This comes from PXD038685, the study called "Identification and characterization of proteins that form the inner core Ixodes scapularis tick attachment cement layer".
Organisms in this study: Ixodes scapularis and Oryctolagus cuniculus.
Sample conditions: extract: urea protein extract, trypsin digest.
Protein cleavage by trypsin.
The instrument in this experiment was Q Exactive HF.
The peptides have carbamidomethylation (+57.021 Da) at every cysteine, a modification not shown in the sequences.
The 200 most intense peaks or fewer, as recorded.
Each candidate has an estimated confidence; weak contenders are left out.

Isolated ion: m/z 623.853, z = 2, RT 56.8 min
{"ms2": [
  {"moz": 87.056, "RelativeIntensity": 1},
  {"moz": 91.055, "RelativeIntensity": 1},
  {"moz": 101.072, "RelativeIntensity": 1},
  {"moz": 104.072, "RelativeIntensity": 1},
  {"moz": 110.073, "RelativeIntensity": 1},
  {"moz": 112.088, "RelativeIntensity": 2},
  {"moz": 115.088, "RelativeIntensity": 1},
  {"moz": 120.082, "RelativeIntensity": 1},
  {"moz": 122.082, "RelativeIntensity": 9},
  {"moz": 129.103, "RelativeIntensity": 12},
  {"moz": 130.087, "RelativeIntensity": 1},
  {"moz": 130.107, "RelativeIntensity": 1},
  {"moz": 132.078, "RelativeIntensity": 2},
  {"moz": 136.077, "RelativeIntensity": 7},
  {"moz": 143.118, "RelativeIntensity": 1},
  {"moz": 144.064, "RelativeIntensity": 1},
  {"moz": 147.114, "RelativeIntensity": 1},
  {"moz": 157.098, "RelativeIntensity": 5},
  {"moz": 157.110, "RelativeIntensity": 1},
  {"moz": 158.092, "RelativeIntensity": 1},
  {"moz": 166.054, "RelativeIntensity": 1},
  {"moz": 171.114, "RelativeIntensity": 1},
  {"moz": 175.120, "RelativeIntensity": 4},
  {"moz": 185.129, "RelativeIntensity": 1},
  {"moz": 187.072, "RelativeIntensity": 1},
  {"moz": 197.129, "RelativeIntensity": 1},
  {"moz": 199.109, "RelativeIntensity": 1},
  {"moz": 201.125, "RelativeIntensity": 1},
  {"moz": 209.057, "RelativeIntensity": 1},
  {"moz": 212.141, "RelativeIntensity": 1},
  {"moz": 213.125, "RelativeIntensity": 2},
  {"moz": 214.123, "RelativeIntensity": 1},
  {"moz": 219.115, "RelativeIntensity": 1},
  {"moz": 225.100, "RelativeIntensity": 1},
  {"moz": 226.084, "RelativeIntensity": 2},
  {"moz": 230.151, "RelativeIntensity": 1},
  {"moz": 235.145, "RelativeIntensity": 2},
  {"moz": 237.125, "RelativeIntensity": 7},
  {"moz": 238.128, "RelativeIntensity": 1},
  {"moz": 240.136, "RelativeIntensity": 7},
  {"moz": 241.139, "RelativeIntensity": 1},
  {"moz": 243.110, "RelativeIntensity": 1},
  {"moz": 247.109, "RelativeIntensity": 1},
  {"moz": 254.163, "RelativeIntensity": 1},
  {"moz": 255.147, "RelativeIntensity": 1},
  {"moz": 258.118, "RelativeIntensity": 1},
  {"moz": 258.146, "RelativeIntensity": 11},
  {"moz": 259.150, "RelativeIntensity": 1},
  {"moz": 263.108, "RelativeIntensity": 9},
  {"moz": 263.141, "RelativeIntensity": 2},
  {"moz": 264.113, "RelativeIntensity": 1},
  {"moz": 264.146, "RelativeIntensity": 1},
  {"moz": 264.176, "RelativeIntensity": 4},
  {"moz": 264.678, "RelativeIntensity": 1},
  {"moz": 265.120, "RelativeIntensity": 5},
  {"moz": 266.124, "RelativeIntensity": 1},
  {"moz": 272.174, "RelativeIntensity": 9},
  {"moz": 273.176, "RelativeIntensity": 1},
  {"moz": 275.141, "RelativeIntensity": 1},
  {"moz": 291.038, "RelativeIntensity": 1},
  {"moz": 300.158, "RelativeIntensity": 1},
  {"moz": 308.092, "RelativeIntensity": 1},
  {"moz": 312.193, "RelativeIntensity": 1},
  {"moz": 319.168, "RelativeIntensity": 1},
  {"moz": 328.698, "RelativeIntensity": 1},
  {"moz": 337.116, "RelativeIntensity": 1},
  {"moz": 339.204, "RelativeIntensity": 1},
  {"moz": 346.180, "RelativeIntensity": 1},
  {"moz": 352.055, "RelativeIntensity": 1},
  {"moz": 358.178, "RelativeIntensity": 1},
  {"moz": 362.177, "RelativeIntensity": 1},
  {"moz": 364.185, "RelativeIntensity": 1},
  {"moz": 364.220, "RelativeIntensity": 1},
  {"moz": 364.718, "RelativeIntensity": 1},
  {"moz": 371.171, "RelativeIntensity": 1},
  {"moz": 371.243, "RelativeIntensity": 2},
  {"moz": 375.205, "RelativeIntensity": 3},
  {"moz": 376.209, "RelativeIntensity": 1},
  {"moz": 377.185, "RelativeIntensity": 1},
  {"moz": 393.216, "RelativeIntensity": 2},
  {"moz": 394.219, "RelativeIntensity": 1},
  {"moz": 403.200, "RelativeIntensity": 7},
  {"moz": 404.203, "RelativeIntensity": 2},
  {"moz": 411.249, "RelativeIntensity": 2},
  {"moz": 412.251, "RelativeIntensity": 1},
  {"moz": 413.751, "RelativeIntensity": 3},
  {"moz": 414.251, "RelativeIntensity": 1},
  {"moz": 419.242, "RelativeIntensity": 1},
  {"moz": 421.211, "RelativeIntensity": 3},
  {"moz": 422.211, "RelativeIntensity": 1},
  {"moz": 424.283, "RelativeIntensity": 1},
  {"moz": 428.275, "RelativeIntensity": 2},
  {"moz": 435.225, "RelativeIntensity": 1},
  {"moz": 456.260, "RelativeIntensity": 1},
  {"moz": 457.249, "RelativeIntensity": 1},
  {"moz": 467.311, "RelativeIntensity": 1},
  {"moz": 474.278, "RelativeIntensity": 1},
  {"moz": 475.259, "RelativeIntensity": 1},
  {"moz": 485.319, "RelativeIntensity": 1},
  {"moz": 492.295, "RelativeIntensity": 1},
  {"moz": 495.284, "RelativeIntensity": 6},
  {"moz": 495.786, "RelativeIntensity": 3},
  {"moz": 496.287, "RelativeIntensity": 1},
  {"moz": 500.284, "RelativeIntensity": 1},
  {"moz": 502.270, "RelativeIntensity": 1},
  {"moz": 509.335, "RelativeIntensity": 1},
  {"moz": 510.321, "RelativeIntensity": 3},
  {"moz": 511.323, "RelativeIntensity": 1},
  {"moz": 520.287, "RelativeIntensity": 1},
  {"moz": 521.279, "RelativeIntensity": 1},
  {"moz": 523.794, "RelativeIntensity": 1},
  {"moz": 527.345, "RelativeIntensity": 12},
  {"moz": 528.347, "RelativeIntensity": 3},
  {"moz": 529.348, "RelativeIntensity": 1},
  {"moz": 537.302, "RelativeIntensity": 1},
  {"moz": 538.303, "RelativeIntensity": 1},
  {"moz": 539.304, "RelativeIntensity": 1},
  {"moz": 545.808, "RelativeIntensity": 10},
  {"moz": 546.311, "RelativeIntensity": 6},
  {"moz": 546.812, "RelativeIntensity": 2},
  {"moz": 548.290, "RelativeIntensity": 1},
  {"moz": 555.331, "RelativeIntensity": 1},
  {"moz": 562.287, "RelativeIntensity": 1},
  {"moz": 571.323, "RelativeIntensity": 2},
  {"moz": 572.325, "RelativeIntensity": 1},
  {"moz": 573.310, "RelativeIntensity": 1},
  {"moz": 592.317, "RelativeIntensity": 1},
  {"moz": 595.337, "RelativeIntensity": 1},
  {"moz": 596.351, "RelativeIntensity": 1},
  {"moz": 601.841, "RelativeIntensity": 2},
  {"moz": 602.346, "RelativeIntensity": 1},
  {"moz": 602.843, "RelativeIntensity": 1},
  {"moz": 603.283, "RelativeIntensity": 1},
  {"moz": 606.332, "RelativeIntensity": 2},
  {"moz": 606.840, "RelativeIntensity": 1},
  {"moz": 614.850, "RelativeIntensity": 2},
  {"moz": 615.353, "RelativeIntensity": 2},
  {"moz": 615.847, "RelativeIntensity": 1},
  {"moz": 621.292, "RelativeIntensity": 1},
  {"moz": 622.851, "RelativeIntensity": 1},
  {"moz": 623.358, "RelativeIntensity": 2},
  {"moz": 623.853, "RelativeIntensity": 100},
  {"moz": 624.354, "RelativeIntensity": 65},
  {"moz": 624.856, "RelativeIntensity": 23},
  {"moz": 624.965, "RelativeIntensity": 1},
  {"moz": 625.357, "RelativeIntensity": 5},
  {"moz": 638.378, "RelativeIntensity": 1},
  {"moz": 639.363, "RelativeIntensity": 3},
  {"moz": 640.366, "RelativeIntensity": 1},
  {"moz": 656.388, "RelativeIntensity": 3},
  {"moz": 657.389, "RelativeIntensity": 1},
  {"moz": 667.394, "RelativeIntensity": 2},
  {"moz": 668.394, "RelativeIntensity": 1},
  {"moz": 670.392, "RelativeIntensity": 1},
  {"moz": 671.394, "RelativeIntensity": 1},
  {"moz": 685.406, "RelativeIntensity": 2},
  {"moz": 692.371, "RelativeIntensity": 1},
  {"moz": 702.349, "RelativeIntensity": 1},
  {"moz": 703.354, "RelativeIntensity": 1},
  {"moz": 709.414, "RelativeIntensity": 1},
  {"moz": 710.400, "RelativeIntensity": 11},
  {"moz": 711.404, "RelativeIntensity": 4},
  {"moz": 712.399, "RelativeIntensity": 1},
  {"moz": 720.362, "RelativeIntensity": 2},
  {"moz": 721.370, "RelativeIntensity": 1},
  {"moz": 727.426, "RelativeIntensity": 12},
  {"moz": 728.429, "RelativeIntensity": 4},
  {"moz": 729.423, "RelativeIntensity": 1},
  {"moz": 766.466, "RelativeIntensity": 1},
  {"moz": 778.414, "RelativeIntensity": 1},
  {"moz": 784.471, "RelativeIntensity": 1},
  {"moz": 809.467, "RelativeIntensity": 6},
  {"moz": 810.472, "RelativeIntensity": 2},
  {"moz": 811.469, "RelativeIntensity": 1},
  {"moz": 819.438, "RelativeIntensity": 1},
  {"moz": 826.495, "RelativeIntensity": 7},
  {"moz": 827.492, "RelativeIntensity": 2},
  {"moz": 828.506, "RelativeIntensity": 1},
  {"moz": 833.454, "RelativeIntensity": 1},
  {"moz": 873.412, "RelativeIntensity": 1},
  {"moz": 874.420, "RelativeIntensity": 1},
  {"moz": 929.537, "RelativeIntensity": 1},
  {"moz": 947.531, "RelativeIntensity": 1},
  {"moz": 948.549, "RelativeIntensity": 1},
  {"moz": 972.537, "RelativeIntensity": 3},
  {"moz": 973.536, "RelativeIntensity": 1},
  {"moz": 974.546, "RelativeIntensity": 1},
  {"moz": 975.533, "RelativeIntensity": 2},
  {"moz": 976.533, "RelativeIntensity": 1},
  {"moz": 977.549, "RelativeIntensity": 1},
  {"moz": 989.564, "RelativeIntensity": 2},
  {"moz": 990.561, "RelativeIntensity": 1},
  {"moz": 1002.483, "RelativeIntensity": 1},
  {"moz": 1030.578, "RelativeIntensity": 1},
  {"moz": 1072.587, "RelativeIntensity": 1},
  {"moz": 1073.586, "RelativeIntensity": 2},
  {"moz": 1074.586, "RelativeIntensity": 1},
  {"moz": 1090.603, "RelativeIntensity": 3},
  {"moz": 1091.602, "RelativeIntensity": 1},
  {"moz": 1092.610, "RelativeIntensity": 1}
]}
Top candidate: [+43.0058]-LTYAARANPVK
P(correct): 0.40
Alternative assignments: something unlisted 0.60
Precursor neutral mass: 1245.691 Da
Annotation: 87.056 [imm(N)] | 112.088 [imm(R-17)] | 129.103 [a1] | 130.087 [y1-17] | 130.107 [a1 13C] | 136.077 [imm(Y)] | 147.114 [y1] | 157.098 [b1] | 230.151 [a2] | 240.136 [b2-18] | 241.139 [b2-18 13C] | 258.146 [b2] | 259.150 [b2 13C] | 393.216 [a3] | 394.219 [a3 13C] | 403.200 [b3-18] | 404.203 [b3-18 13C] | 413.751 [y8^2] | 414.251 [y8^2 13C] | 421.211 [b3] | 422.211 [b3 13C] | 495.284 [y9^2] | 495.786 [y9^2 13C] | 496.287 [y9^2 13C2] | 545.808 [y10^2] | 546.311 [y10^2 13C] | 546.812 [y10^2 13C2] | 614.850 [precursor-18^2] | 615.353 [precursor-18^2 13C] | 623.853 [precursor^2] | 624.354 [precursor^2 13C] | 624.856 [precursor^2 13C2] | 625.357 [precursor^2 13C3] | 667.394 [y6-17] | 668.394 [y6-17 13C] | 809.467 [y8-17] | 810.472 [y8-17 13C] | 811.469 [y8-17 13C2] | 826.495 [y8] | 827.492 [y8 13C] | 972.537 [y9-17] | 973.536 [y9-17 13C] | 974.546 [y9-17 13C2] | 989.564 [y9] | 990.561 [y9 13C] | 1072.587 [y10-18] | 1073.586 [y10-17] | 1074.586 [y10-17 13C] | 1090.603 [y10] | 1091.602 [y10 13C] | 1092.610 [y10 13C2]